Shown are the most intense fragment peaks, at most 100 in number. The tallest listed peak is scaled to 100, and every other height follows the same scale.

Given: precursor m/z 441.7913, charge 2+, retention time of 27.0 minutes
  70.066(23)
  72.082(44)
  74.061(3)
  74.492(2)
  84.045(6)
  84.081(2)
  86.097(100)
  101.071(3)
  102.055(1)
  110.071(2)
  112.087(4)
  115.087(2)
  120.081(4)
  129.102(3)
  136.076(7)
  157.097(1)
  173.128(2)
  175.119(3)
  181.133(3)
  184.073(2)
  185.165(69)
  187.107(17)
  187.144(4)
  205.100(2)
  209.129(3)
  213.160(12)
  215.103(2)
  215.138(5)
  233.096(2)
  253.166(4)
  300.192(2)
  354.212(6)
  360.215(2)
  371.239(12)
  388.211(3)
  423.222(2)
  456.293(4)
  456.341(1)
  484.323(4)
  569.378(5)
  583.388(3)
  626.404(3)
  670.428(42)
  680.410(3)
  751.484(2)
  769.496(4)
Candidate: LVTLRLPA, 0.99
Modified residues: none; Elemental formula: C41H75N11O10; Monoisotopic mass: 881.5698 Da; Precursor mass error: -2.0 ppm; Explained intensity: 82%; Bonds covered: 6 of 7; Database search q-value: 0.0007; Protein: Vasorin (VASN, Q6EMK4); Residues: 508-515; Measured neutral mass: 881.568 Da; Specificity: one end was not made by the enzyme; Order taken from the database: P7-A8
Labelled peaks:
m/z 86.10: L/I immonium
m/z 185.17: a2
m/z 72.08: V immonium
m/z 670.43: y6
m/z 70.07: P immonium
m/z 187.11: y2
m/z 371.24: int. TLR
m/z 213.16: b2
m/z 569.38: y5
m/z 215.14: int. TL
m/z 484.32: int. TLRL
m/z 769.50: y7
m/z 187.14: int. TL-CO
m/z 112.09: R-NH3 immonium
m/z 456.29: y4
m/z 74.06: T immonium
m/z 583.39: b5
m/z 751.48: y7-H2O
m/z 300.19: y3

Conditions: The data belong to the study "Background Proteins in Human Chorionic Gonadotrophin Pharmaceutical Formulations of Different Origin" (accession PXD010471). The analysed material came from Homo sapiens. The sample was digested using trypsin. Data were collected with HCD fragmentation on Q Exactive.